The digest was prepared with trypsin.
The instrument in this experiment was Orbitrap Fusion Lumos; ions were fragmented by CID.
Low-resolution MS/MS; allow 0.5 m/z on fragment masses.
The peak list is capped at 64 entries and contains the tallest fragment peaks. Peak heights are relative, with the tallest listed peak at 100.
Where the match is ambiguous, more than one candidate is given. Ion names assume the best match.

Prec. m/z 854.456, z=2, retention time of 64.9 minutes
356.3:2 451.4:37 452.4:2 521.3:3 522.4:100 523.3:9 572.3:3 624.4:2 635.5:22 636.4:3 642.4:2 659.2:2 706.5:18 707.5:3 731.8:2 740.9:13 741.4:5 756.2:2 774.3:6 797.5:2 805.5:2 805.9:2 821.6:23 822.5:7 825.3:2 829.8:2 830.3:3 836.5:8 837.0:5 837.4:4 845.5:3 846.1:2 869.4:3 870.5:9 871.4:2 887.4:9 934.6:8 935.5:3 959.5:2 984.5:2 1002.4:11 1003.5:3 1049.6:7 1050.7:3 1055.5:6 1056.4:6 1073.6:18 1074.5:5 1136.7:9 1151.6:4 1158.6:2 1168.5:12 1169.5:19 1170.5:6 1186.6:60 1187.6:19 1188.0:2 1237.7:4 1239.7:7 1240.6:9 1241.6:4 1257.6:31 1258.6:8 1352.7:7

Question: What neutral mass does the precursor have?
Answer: Mass (neutral) 1706.897 Da, computed as (m/z − 1.00728) × 2.

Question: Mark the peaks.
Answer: 451.4 [y1] | 522.4 [y2] | 635.5 [y3] | 706.5 [y4] | 821.6 [y5] | 934.6 [y6] | 1049.6 [y7] | 1136.7 [y8] | 1237.7 [y9] | 1352.7 [y10] | 740.9 [y11++] | 797.5 [y12++] | 356.3 [b3] | 572.3 [b5] | 774.3 [b7] | 887.4 [b8] | 1002.4 [b9] | 1073.6 [b10] | 1186.6 [b11] | 1257.6 [b12] | 869.4 [b8-H2O] | 870.5 [b8-NH3] | 984.5 [b9-H2O] | 1055.5 [b10-H2O] | 1168.5 [b11-H2O] | 1169.5 [b11-NH3] | 1239.7 [b12-H2O] | 1240.6 [b12-NH3] | 1158.6 [a11] | 845.5 [precursor-H2O++] | 452.4 [y1 M+1] | 523.3 [y2 M+1] | 636.4 [y3 M+1] | 707.5 [y4 M+1] | 822.5 [y5 M+1] | 871.4 [b8-NH3 M+1] | 935.5 [y6 M+1] | 1003.5 [b9 M+1] | 1050.7 [y7 M+1] | 1074.5 [b10 M+1] | 1170.5 [b11-NH3 M+1] | 1187.6 [b11 M+1] | 1241.6 [b12-NH3 M+1] | 1258.6 [b12 M+1]

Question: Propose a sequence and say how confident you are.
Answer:
  NIQDTSDLDAIAK[+304.2071] | high

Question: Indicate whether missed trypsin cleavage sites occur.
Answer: Missed cleavages: none.

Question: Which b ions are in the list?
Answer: b3, b5, b7, b8, b9, b10, b11 and b12.